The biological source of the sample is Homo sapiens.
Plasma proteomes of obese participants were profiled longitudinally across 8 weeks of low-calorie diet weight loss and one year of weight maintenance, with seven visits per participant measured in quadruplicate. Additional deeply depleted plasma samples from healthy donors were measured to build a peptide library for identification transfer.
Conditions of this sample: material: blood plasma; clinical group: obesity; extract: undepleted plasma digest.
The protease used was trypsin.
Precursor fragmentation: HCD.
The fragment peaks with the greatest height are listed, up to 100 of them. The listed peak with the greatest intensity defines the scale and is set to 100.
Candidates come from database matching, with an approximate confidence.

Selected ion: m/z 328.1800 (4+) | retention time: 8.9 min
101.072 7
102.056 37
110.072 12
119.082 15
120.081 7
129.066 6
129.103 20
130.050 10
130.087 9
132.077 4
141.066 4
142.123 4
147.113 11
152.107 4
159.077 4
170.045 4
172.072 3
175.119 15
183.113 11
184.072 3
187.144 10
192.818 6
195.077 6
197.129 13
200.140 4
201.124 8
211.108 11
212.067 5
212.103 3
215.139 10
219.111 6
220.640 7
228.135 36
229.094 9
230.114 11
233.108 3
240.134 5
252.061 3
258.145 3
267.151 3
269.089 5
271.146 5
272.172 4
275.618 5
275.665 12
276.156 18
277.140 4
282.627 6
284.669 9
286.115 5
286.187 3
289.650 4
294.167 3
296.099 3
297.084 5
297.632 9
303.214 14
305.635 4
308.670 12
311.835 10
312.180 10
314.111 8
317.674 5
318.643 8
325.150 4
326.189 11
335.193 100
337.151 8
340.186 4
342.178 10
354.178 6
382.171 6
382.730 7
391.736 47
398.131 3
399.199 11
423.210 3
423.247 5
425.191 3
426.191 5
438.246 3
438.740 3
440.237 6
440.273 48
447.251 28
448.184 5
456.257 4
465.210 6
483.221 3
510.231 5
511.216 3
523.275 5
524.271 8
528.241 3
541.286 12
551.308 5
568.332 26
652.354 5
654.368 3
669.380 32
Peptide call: LNNGEITQHRK - firm
Elemental formula: C54H92N20O18 | Error: +0.8 ppm | Explained intensity: 65% | Source protein: C4b-binding protein alpha chain (C4BPA, P04003) | Residues: 370-380 | Protein's organism: Homo sapiens
Annotated peaks:
101.07	imm Q
102.06	imm E
110.07	imm H
129.10	y1-H2O
130.09	y1-NH3
147.11	y1
172.07	int(NG)
187.14	int(IT-CO)
197.13	int(IT-H2O)
200.14	a2
211.11	b2-NH3
212.10	int(TQ-H2O)
215.14	int(IT)
220.64	y3 2+
228.14	b2
229.09	int(NN)
230.11	int(TQ)
276.16	y4-NH3 2+
284.67	y4 2+
286.12	int(NNG)
286.19	y2-NH3
294.17	int(HR)
303.21	y2
325.15	b3-NH3
326.19	y5-H2O 2+
335.19	y5 2+
342.18	b3
382.17	b4-NH3
382.73	y6-H2O 2+
391.74	y6 2+
399.20	b4
423.25	y3-NH3
440.27	y3
447.25	y7-H2O 2+
456.26	y7 2+
510.23	b5-H2O
511.22	b5-NH3
523.28	int(TQHR)
528.24	b5
551.31	y4-NH3
568.33	y4
652.35	y5-NH3
669.38	y5